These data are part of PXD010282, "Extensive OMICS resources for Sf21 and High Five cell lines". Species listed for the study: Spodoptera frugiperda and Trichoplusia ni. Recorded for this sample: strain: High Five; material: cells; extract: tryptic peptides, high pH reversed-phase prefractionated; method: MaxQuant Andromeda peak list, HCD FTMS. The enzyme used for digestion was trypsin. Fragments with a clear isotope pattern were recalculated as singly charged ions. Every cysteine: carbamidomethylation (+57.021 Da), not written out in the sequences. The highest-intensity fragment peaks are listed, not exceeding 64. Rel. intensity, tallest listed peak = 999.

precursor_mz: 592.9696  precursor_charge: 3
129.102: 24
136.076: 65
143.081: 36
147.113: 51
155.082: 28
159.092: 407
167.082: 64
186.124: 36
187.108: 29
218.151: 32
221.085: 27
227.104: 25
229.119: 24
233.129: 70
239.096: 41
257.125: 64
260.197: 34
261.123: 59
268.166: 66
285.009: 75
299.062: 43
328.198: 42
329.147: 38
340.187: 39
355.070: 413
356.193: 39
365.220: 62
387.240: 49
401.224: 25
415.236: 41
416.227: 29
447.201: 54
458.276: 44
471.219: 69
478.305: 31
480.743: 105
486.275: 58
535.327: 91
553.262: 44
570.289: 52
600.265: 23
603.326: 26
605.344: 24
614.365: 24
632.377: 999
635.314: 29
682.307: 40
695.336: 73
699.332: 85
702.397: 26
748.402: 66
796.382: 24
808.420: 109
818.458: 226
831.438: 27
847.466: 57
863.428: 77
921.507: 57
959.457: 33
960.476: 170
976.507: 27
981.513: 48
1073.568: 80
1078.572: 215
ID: AANVDVEPYWPGLFAK
Assignment confidence: secure
Chemical formula: C85H121N19O23; Precursor mass error: -0.7 ppm; Explained intensity: 63%; Bond coverage: 14 of 15; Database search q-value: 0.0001; Precursor neutral mass: 1775.887 Da; Residues whose order the peaks leave open: none
Fragment annotation: y1 at 147.113; y2 at 218.151; y3 at 365.220; y4 at 478.305; y5 at 535.327; y5++ at 268.166; y6 at 632.377; y7 at 818.458; y8 at 981.513; y9 at 1078.572; b2 at 143.081; b3 at 257.125; b4 at 356.193; b5 at 471.219; b6 at 570.289; b7 at 699.332; b8 at 796.382; b9 at 959.457; y1-H2O at 129.102; b6-NH3 at 553.262; b7-NH3 at 682.307; a4 at 328.198; PG internal at 155.082; EP internal at 227.104; VE internal at 229.119; PY-CO internal at 233.129; PY internal at 261.123; NVD internal at 329.147; PGLF internal at 415.236; PYW internal at 447.201; PGLFA internal at 486.275; imm. Y at 136.076; imm. W at 159.092